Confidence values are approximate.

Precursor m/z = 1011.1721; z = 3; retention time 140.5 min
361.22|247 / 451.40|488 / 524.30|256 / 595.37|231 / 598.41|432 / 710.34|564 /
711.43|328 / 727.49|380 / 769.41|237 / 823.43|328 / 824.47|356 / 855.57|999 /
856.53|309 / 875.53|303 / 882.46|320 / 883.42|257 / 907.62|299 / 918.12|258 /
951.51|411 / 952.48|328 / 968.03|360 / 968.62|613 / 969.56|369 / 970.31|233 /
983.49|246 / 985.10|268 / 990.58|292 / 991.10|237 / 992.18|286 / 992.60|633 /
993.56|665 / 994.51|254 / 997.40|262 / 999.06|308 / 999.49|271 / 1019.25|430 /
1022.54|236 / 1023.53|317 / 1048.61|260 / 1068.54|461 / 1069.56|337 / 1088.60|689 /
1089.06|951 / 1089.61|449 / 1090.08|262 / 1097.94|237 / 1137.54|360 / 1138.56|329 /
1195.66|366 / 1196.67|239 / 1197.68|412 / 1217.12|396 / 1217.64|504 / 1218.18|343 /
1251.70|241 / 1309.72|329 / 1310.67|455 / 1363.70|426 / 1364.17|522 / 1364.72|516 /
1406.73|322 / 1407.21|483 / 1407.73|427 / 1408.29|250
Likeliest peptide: (itraq8)-LEGGSSNVFSM(ox)FEQTQIQEFK(itraq8) with an M+1 precursor
Conf.: weak
Alternatives: (itraq8)-LEGGSSNVFSM(ox)FEQ(deam)TQIQEFK(itraq8), very weak; (itraq8)-LEGGSSNVFSM(ox)FEQTQ(deam)IQEFK(itraq8), very weak; (itraq8)-LEGGSSNVFSM(ox)FEQTQIQ(deam)EFK(itraq8), very weak
Neutral mass: 3030.494 Da (M+1 peak)
Fragment assignments under the best match: 451.40 is y1, 598.41 is y2, 727.49 is y3, 855.57 is y4, 968.62 is y5, 1197.68 is y7, 992.18 is y13++, 1048.61 is b8, 1195.66 is b9, 968.03 is b15++, 1088.60 is b17++, 1217.12 is b19++, 856.53 is y4 M+1, 969.56 is y5 M+1, 1196.67 is b9 M+1

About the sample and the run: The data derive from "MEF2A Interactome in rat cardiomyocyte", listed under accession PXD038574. The origin of the sample is Rattus norvegicus. Sample conditions: strain: Sprague Dawley; material: primary neonatal cardiomyocytes; treatment: anti-Flag immunoprecipitation; medium: DMEM/F12 with 10% fetal bovine serum; mixed conditions: 3 Flag-MEF2A transfected and 3 non-transfected control IPs. Digestion: trypsin. Which instrument and fragmentation? Orbitrap Fusion and CID. Fragment masses are of low resolution, good to about 0.5 m/z.